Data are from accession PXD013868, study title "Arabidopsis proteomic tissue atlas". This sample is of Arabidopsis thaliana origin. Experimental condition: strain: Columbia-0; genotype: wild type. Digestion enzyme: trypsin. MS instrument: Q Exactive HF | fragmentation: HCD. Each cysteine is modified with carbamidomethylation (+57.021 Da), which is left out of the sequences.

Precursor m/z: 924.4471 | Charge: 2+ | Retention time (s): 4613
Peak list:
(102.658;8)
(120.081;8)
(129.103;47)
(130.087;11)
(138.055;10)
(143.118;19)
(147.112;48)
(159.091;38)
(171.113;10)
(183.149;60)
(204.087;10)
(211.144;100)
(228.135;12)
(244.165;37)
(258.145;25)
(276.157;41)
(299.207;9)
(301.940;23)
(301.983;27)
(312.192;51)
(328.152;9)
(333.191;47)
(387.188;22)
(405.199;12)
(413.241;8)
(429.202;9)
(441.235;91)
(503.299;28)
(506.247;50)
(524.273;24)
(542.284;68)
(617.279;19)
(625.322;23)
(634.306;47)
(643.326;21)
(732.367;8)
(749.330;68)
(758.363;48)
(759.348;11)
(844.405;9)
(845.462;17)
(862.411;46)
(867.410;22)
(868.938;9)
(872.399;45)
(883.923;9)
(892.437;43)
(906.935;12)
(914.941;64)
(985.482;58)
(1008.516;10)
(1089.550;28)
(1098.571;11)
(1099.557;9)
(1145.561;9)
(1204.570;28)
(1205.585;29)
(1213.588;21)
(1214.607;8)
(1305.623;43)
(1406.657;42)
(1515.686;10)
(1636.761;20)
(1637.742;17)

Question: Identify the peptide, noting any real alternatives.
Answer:
1. GIGVDNM[Oxidation]HYLNDGLWK: probable

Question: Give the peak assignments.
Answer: 129.103: y1-H2O; 130.087: y1-NH3; 143.118: a2; 147.112: y1; 159.091: immonium W; 171.113: b2; 228.135: b3; 333.191: y2; 503.299: y4; 732.367: y6; 758.363: b14++; 845.462: y7; 892.437: precursor-CH4SO++; 1008.516: y8; 1145.561: y9; 1406.657: y11; 1515.686: b14

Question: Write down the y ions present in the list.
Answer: y1, y2, y4, y6, y7, y8, y9 and y11.

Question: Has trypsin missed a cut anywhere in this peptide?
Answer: None were missed.

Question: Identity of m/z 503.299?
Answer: Ion y4 is the peak at m/z 503.299: the last 4 residues (GLWK), charge 1+.